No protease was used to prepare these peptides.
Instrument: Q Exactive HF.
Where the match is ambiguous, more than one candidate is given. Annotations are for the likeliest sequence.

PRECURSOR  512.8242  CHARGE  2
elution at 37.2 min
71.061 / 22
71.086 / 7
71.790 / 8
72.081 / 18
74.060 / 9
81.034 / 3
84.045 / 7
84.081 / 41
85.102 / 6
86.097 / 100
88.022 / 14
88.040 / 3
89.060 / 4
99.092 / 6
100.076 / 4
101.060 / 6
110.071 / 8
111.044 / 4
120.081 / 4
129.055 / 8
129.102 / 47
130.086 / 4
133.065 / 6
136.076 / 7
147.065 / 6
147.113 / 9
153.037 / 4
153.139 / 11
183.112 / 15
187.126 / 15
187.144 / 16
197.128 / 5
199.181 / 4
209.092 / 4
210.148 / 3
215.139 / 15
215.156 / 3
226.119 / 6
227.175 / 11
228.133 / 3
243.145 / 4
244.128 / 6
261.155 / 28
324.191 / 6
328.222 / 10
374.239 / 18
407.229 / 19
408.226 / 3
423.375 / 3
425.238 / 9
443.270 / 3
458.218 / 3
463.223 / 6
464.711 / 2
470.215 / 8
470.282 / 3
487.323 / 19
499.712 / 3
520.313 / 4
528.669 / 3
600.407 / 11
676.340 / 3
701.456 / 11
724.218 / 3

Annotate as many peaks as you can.
y1 147.113
y2 261.155
y3 374.239
y4 487.323
y5 600.407
y6 701.456
b3 324.191
b4 425.238
y1-H2O 129.102
y1-NH3 130.086
y2-H2O 243.145
y2-NH3 244.128
b4-H2O 407.229
b5-H2O 520.313
a1 84.045
a2 183.112
int. LT-CO 187.144
int. LT-H2O 197.128
int. LL-CO 199.181
int. LT 215.139
int. LL 227.175
int. LN 228.133
int. LTL 328.222
Imm-V 72.081
Imm-T 74.060
Imm-K-NH3 84.081
Imm-L/I 86.097

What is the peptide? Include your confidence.
  (pyro)-QVLTLLLNK, probability 99%

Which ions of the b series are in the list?
b3 and b4.

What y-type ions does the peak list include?
y1, y2, y3, y4, y5 and y6.